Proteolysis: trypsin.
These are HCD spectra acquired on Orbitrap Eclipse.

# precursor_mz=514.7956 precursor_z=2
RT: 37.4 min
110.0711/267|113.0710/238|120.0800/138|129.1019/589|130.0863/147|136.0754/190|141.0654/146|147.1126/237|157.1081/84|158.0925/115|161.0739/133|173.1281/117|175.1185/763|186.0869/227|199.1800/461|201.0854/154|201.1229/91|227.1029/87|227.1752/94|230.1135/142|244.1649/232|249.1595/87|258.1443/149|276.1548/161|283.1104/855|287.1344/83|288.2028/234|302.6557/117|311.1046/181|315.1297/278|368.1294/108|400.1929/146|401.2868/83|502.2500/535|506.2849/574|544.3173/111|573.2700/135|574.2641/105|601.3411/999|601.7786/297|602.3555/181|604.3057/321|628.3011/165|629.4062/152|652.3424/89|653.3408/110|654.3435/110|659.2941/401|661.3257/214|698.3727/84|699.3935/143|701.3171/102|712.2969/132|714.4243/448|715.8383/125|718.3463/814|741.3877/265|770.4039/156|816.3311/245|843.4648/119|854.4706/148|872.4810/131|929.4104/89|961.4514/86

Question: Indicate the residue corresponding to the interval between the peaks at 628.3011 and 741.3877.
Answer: The observed gap, 113.0866, agrees with the residue mass of leucine or isoleucine (L/I), 113.0841.

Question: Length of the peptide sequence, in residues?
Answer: The peptide is 8 residues long.

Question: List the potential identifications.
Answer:
1) RQDVELIR	very high

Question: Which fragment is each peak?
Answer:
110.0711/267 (none)|113.0710/238 (none)|120.0800/138 (none)|129.1019/589 (none)|130.0863/147 (none)|136.0754/190 (none)|141.0654/146 (none)|147.1126/237 (none)|157.1081/84 (y1-H2O+)|158.0925/115 (y1-NH3+)|161.0739/133 (none)|173.1281/117 (none)|175.1185/763 (y1+)|186.0869/227 (none)|199.1800/461 (none)|201.0854/154 (none)|201.1229/91 (none)|227.1029/87 (none)|227.1752/94 (none)|230.1135/142 (none)|244.1649/232 (none)|249.1595/87 (none)|258.1443/149 (none)|276.1548/161 (none)|283.1104/855 (none)|287.1344/83 (none)|288.2028/234 (y2+)|302.6557/117 (none)|311.1046/181 (none)|315.1297/278 (none)|368.1294/108 (none)|400.1929/146 (b3+)|401.2868/83 (y3+)|502.2500/535 (none)|506.2849/574 (prec-NH3++)|544.3173/111 (none)|573.2700/135 (none)|574.2641/105 (none)|601.3411/999 (none)|601.7786/297 (none)|602.3555/181 (none)|604.3057/321 (none)|628.3011/165 (b5+)|629.4062/152 (none)|652.3424/89 (none)|653.3408/110 (none)|654.3435/110 (none)|659.2941/401 (none)|661.3257/214 (none)|698.3727/84 (none)|699.3935/143 (none)|701.3171/102 (none)|712.2969/132 (none)|714.4243/448 (none)|715.8383/125 (none)|718.3463/814 (none)|741.3877/265 (b6+)|770.4039/156 (none)|816.3311/245 (none)|843.4648/119 (none)|854.4706/148 (b7+)|872.4810/131 (y7+)|929.4104/89 (none)|961.4514/86 (none)

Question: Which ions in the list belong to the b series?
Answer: b3, b5, b6 and b7.